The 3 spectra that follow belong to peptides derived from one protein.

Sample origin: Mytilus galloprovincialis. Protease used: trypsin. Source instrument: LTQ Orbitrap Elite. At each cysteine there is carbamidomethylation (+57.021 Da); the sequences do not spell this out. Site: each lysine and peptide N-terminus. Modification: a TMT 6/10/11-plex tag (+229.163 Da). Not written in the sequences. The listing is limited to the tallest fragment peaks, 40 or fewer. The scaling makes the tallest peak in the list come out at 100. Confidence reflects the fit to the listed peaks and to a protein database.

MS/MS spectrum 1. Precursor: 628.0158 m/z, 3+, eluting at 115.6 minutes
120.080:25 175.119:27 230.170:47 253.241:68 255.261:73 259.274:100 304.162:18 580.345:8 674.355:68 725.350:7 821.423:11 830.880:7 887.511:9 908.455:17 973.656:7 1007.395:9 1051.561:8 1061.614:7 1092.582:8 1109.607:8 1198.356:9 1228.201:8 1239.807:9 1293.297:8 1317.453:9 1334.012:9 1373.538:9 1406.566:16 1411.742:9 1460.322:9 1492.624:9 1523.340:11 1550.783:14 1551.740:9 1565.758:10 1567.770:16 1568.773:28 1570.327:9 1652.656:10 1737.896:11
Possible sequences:
1) LESDFSIAKEER (prob. 99%)
Ions assigned:
mz,ion
175.119,y1
304.162,y2
1061.614,y7
674.355,b4
821.423,b5
908.455,b6
1092.582,b8
120.080,immonium F
230.170,tag ion

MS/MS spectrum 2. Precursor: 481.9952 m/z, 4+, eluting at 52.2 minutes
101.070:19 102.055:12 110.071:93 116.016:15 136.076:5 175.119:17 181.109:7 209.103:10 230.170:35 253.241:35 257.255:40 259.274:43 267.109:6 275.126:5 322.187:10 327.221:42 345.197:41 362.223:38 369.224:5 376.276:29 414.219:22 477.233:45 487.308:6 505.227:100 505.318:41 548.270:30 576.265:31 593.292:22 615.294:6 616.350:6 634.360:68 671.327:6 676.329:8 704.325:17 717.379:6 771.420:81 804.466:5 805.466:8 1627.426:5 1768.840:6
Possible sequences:
1) DCAQELAHHEEK (prob. 99%)
Ions assigned:
mz,ion
376.276,y1
505.318,y2
634.360,y3
771.420,y4
345.197,b1
505.227,b2
576.265,b3
704.325,b4
487.308,y2-H2O
616.350,y3-H2O
477.233,a2
548.270,a3
676.329,a4
181.109,int. AH-CO
209.103,int. AH
267.109,int. HE
275.126,int. HH
322.187,int. LAH
101.070,immonium Q
102.055,immonium E
110.071,immonium H
230.170,tag ion

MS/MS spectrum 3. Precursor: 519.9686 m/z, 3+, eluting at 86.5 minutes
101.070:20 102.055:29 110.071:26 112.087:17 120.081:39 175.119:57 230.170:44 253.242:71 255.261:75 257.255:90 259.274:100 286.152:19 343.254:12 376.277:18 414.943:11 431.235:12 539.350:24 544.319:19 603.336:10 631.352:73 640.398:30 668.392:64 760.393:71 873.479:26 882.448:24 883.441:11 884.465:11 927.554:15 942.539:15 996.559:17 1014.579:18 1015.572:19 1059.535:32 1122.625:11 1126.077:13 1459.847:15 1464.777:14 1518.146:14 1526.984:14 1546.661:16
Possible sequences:
1) LRGEIESLQQR (prob. 99%)
Ions assigned:
mz,ion
175.119,y1
431.235,y3
544.319,y4
631.352,y5
760.393,y6
873.479,y7
1059.535,y9
343.254,b1
927.554,b6
1014.579,b7
286.152,y2-NH3
539.350,b3-NH3
668.392,b4-NH3
996.559,b7-H2O
101.070,immonium Q
102.055,immonium E
112.087,immonium R-NH3
230.170,tag ion

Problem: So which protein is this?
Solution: Golgin subfamily B member 1 (MGAL_10B045670, A0A8B6HSS0).